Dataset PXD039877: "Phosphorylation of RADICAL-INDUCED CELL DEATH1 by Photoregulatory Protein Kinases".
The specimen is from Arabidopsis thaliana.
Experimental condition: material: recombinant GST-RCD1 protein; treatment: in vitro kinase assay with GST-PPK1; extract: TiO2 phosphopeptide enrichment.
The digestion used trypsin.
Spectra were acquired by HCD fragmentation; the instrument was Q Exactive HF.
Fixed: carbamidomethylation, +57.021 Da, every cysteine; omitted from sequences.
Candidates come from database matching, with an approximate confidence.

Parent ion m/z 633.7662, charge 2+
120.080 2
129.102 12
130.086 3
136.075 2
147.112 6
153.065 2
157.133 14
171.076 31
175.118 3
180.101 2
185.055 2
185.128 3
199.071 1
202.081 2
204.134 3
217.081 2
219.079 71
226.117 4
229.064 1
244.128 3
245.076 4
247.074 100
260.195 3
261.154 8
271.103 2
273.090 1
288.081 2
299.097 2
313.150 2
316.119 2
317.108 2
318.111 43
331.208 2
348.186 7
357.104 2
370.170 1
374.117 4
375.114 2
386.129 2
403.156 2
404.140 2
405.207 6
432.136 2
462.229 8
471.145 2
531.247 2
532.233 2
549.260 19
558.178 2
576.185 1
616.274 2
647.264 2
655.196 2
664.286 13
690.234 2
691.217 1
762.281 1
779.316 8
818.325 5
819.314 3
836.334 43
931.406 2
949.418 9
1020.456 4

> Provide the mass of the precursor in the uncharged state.
1265.518 Da, i.e. (m/z − 1.00728) × 2.

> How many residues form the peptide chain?
13 residues long.

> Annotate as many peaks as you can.
129.10 (y1-H2O+), 130.09 (y1-NH3+), 147.11 (y1+), 157.13 (int. AI-CO), 185.13 (int. AI), 202.08 (int. SN), 219.08 (a2+), 229.06 (b2-H2O+), 244.13 (y2-NH3+), 247.07 (b2+), 261.15 (y2+), 288.08 (int. GN[Deamidated]D), 317.11 (int. DSGG), 318.11 (b3+), 348.19 (y3+), 375.11 (int. GN[Deamidated]DS), 405.21 (y4+), 462.23 (y5+), 531.25 (y6-H2O+), 532.23 (y6-NH3+), 549.26 (y6+), 647.26 (y7-NH3+), 664.29 (y7+), 762.28 (y8-NH3+), 779.32 (y8+), 818.33 (y9-H2O+), 819.31 (y9-NH3+), 836.33 (y9+), 931.41 (y10-H2O+), 949.42 (y10+), 1020.46 (y11+)

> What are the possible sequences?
{"DMAIGN[Deamidated]DSGGSNK": 0.99}

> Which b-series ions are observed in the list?
b2 and b3.

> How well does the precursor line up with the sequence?
A theoretical m/z of 633.7670 puts the error at -1.2 ppm.

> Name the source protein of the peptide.
non-specific serine/threonine protein kinase (AT9943_LOCUS10940, A0A7G2EPX0), residues 272 to 284; it is shared, with other genes numbering 1.

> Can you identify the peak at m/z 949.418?
The ion y10+ gives the peak at m/z 949.418; it corresponds to the last 10 residues (IGNDSGGSNK), charge 1+.